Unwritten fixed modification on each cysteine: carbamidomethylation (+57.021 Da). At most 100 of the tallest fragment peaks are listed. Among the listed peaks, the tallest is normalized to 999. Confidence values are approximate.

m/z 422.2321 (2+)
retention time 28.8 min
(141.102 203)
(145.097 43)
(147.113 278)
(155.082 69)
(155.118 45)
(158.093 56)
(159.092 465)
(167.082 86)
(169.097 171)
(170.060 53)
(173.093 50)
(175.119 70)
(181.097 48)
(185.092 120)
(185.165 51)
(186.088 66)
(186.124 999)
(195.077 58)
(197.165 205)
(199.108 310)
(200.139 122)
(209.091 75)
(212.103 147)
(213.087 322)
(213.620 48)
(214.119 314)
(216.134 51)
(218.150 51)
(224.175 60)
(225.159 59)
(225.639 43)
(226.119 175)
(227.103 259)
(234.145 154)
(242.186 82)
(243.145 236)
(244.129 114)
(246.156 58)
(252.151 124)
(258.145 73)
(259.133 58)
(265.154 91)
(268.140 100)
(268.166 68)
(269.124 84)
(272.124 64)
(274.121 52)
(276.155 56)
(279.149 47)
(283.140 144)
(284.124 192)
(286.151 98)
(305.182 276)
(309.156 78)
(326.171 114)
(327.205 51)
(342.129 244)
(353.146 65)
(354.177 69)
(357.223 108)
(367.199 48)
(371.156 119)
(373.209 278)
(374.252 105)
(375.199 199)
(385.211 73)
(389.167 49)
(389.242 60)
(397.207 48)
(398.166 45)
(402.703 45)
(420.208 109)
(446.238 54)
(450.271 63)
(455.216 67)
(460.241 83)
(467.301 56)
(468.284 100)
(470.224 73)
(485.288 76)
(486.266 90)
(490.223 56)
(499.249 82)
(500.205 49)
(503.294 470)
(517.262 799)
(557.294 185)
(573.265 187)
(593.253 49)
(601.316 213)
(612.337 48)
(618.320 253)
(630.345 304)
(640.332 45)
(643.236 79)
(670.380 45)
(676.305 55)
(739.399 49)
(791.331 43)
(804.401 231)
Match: NVIPDASK - 99%
Formula: C36H62N10O13; Theoretical neutral mass: 842.4498 Da; Protein match: N(4)-(Beta-N-acetylglucosaminyl)-L-asparaginase (AGA, A0A5F5PLI4)
Labelled peaks: 186.124 a2, 517.262 y5, 214.119 b2, 630.345 y6, 147.113 y1, 305.182 y3, 284.124 internal PDA, 234.145 y2, 371.156 internal PDAS, 326.171 internal IPD, 420.208 y4, 499.249 y5-H2O, 259.133 y5++, 216.134 y2-H2O, 327.205 b3, 397.207 internal IPDA, 612.337 y6-H2O
Likely co-fragmented peptide: ATLPSPEK [z=2] - 173.093 b2, 276.155 y2, 373.209 y3, 460.241 y4, 557.294 y5, 670.380 y6

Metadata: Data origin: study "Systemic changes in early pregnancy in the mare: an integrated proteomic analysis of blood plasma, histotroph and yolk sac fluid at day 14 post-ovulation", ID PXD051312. The origin of the sample is Equus caballus. The peptides result from digestion with trypsin. The technique used to fragment the peptides was HCD.